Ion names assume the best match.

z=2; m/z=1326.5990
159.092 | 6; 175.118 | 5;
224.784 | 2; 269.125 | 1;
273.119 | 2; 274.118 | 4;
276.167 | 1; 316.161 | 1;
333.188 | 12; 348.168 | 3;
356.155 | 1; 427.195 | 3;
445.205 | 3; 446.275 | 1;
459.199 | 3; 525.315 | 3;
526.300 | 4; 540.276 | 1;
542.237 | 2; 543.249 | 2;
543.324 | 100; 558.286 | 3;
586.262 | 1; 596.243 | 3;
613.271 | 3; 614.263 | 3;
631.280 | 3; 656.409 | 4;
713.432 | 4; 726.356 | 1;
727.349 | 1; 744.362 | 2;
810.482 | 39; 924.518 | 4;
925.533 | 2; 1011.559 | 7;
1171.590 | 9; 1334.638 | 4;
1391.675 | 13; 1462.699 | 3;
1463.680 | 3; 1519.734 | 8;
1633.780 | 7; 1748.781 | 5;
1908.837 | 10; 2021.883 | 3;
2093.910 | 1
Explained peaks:
ion	m/z
y1 +R	175.118
y2 +T	276.167
y3 +G	333.188
y4 +I	446.275
y5 +P	543.324
y6 +I	656.409
y7 +G	713.432
y8 +P	810.482
y9 +N	924.518
y10 +S	1011.559
y11 +C(cam)	1171.590
y12 +Y	1334.638
y13 +G	1391.675
y14 +A	1462.699
y15 +G	1519.734
y16 +N	1633.780
y17 +D	1748.781
y18 +C(cam)	1908.837
b2 +WS	274.118
b4 +GQ	459.199
b6 +TA	631.280
b7 +I	744.362
y3-NH3	316.161
y5-H2O	525.315
y5-NH3	526.300
b5-H2O	542.237
b6-H2O	613.271
b6-NH3	614.263
b7-H2O	726.356
b7-NH3	727.349
int NPG	269.125
int SGQ	273.119
int SNPG	356.155
imm W	159.092
Sequences that fit:
  WSGQTAIC(cam)DNGAGYC(cam)SNPGIPIGTR [99%]
Calculated monoisotopic mass: 2651.1857 Da
Mass error: -0.8 ppm
Bonds covered: 21 of 24
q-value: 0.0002
Source protein: Complement factor B (CFB, P00751)
Protein positions: 151-175
Observed mass: 2651.183 Da
Residues the ladder does not order: W1-S2, G3-Q4, T5-A6

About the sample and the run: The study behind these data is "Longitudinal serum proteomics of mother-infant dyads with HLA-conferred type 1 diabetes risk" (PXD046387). This one is from Homo sapiens. Experimental condition: material: serum; clinical group: HLA-conferred type 1 diabetes risk. The digesting enzyme was trypsin. The mass spectrometer used was Q Exactive HF, with HCD as the fragmentation method.